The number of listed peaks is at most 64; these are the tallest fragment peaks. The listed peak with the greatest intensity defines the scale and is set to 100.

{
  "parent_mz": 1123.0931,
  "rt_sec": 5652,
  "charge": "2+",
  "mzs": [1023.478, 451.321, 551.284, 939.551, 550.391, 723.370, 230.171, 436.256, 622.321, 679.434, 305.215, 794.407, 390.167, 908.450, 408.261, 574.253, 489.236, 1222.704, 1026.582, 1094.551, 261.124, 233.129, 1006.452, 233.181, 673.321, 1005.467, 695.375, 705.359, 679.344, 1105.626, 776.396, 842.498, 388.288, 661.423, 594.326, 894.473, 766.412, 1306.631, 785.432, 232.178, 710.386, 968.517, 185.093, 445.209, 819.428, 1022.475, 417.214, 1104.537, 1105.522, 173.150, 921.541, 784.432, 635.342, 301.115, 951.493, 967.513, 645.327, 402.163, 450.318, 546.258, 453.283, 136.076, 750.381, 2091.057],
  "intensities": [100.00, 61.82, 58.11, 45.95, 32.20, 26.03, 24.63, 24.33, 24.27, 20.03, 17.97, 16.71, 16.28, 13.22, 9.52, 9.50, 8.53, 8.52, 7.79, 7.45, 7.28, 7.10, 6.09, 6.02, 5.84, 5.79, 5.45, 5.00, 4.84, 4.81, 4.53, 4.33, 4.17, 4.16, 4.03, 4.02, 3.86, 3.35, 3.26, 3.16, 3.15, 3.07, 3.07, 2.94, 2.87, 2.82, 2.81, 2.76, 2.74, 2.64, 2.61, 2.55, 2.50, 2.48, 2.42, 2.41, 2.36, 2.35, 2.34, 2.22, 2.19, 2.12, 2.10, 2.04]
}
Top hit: (tmtpro)-MDATANDVPSPYEVK(tmtpro) (confidence 99%)
Precursor mass error: +5.5 ppm; Explained intensity: 86%; Taxon: Mus musculus; Order not shown by the fragments: V8-P9
Annotation:
1023.478 b7+
451.321 y1+
551.284 b2+
939.551 y5+
550.391 y2+
723.370 b4+
436.256 b1+
622.321 b3+
679.434 y3+
305.215 cleaved tag
794.407 b5+
390.167 internal PYE
908.450 b6+
408.261 a1+
574.253 internal PSPYE
489.236 internal PYEV
1222.704 y8+
1026.582 y6+
261.124 internal PY
233.129 internal PY-CO
1006.452 b7-NH3+
673.321 internal PSPYEV
1005.467 b7-H2O+
695.375 a4+
705.359 b4-H2O+
1105.626 y7-H2O+
776.396 b5-H2O+
842.498 y4+
661.423 y3-H2O+
594.326 a3+
766.412 a5+
1306.631 b10+
185.093 internal PS
445.209 internal PSPY
1104.537 b8-H2O+
1105.522 b8-NH3+
921.541 y5-H2O+
301.115 internal AND
402.163 internal TAND
136.076 Imm-Y

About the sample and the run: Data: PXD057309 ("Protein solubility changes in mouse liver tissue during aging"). The sample was taken from Mus musculus. The sample: run type: fraction series; material: liver; fraction: 31. Enzymatic digestion was performed using trypsin. The mass spectrometer used was Orbitrap Exploris 480, with HCD as the fragmentation method.